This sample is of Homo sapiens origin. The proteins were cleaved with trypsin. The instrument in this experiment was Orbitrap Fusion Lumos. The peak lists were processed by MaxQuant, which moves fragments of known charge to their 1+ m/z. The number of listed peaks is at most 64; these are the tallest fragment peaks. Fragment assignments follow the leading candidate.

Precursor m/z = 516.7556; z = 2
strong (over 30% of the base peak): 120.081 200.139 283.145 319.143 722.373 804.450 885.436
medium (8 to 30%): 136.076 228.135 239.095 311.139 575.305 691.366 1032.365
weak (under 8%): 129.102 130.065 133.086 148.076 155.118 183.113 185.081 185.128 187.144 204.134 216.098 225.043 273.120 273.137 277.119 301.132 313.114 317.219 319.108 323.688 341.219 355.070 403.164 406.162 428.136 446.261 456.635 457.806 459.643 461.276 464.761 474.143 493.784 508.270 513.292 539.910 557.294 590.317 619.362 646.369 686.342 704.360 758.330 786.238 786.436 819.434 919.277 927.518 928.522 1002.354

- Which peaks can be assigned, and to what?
  204.134 (y2), 317.219 (y3), 446.261 (y4), 575.305 (y5), 722.373 (y6), 885.436 (y7), 311.139 (b2), 129.102 (y1-H2O), 557.294 (y5-H2O), 704.360 (y6-H2O), 283.145 (a2), 277.119 (int(FE)), 406.162 (int(FEE)), 120.081 (F immonium), 136.076 (Y immonium)

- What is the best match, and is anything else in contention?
  FYFEELGK
Certainty: 0.99

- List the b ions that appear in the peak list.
  b2.

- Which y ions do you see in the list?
  y2, y3, y4, y5, y6 and y7.

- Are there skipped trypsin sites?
  Missed sites: 0.